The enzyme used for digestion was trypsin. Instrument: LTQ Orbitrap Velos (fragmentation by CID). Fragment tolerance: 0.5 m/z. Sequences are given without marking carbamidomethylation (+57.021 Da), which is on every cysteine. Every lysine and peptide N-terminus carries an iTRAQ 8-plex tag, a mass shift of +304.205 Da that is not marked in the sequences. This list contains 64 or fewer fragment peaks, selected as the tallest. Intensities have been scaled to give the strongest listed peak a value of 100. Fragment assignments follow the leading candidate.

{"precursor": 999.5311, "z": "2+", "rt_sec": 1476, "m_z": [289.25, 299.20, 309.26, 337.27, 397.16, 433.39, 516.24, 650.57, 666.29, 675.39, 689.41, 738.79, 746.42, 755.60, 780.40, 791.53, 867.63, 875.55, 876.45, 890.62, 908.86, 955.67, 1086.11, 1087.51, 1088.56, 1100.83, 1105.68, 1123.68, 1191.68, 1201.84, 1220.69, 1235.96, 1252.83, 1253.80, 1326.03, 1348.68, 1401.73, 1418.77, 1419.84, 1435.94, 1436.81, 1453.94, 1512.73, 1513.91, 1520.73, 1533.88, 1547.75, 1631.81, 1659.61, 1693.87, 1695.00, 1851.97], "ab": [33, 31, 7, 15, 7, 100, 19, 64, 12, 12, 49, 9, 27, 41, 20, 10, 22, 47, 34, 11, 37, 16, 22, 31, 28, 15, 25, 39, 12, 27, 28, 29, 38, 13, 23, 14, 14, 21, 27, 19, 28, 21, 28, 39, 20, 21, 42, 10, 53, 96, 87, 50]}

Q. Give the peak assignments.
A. 650.57 (y3), 908.86 (y5), 1123.68 (y7), 1252.83 (y8), 433.39 (b1), 675.39 (b3), 746.42 (b4), 875.55 (b5), 1348.68 (b9), 1419.84 (b10), 1547.75 (b11), 890.62 (y5-H2O), 1105.68 (y7-H2O), 1201.84 (b8-H2O), 1401.73 (b10-H2O), 1191.68 (a8), 876.45 (b5 M+1), 1253.80 (y8 M+1)

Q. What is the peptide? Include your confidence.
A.
1. QLEAENTEEAQK (confidence 0.99)

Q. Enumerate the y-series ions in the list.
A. y3, y5, y7 and y8.

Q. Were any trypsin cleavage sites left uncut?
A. No, none.

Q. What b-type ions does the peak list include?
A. b1, b3, b4, b5, b9, b10 and b11.

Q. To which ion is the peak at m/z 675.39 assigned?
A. m/z 675.39 = b3; the first 3 residues (QLE), charge 1+.